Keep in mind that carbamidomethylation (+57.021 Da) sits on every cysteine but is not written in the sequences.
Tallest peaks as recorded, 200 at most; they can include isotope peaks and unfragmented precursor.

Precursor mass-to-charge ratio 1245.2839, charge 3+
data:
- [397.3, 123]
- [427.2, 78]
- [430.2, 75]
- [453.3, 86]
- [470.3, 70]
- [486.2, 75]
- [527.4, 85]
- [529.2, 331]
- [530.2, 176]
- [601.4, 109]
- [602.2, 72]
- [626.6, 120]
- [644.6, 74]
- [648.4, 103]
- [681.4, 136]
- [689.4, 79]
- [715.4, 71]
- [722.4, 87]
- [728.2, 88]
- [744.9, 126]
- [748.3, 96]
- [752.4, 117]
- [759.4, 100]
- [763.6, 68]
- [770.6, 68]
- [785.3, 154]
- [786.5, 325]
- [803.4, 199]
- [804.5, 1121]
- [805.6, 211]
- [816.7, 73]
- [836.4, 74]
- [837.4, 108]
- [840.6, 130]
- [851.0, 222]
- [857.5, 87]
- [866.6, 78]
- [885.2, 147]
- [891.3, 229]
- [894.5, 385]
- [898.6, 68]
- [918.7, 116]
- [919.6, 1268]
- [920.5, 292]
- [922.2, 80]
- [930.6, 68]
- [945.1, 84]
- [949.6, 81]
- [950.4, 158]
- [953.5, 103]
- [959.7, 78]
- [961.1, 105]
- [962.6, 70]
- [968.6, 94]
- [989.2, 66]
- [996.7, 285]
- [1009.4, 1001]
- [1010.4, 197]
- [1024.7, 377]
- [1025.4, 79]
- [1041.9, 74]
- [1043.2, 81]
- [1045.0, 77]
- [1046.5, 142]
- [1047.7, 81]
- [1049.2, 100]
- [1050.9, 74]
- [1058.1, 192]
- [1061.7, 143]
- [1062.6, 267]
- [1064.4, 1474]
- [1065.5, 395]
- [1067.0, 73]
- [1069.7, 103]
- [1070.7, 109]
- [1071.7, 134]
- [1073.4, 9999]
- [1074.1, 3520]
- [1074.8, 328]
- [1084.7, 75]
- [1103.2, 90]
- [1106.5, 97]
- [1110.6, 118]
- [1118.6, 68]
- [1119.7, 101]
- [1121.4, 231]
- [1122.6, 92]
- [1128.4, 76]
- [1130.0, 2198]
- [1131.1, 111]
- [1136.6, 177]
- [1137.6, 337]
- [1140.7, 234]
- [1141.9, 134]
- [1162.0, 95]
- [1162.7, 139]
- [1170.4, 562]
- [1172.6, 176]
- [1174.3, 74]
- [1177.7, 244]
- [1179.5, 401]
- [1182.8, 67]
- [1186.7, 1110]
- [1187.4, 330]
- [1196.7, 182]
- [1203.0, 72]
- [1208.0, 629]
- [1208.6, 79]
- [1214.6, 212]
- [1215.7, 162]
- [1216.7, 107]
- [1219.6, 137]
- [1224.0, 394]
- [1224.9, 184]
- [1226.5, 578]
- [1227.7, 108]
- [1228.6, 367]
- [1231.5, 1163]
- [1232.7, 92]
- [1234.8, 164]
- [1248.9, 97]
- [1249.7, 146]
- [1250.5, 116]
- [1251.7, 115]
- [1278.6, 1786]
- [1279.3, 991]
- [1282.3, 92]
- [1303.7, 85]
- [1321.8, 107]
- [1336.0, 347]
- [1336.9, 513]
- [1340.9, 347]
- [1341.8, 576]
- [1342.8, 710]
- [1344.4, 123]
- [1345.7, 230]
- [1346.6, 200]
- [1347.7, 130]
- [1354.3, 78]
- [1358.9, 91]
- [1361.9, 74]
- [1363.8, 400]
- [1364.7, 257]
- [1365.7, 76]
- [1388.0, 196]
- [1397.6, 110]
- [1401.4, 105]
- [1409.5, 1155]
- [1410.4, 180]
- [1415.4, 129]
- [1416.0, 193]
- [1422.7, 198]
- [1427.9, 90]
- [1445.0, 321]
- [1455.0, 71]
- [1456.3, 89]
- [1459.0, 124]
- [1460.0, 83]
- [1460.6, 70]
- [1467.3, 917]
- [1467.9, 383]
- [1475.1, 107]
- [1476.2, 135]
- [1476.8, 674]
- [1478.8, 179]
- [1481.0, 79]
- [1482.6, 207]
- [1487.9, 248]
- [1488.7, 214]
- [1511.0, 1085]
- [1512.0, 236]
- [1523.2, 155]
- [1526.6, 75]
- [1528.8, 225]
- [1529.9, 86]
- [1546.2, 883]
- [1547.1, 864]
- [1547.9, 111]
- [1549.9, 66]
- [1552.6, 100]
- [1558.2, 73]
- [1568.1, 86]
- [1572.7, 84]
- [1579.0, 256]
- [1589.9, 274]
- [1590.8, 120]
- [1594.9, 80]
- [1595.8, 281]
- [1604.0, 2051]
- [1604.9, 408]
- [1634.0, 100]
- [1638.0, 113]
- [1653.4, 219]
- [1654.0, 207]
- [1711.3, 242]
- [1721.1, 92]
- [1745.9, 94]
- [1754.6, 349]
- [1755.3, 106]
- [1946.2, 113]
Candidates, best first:
  [Carbamyl]-AISDVDASDFDALLIPGGFSPDLLRADDRPGEFAK (less likely)
Fragment ions:
- 804.5: y7+
- 919.6: y8+
- 1487.9: y13+
- 1024.7: y19++
- 1073.4: y20++
- 1130.0: y21++
- 1278.6: y24++
- 1336.0: y25++
- 1409.5: y26++
- 1546.2: y29++
- 529.2: b5+
- 1064.4: b10+
- 1179.5: b11+
- 1363.8: b13+
- 1476.8: b14+
- 1589.9: b15+
- 786.5: y7-H2O+
- 1345.7: b13-H2O+
- 1341.8: b26-H2O++
- 805.6: y7+ isotope
- 920.5: y8+ isotope
- 1065.5: b10+ isotope
- 1346.6: b13-H2O+ isotope
- 1364.7: b13+ isotope
- 1488.7: y13+ isotope
- 1590.8: b15+ isotope

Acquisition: Derived from Bacillus subtilis subsp. subtilis str. 168. Experimental condition: strain: 168 trp+; material: cells; extract: Lys-C digest; method: LTQ Orbitrap Elite, CID. For these spectra the fragmentation method was CID. Expect fragment mass errors of up to 0.5 m/z.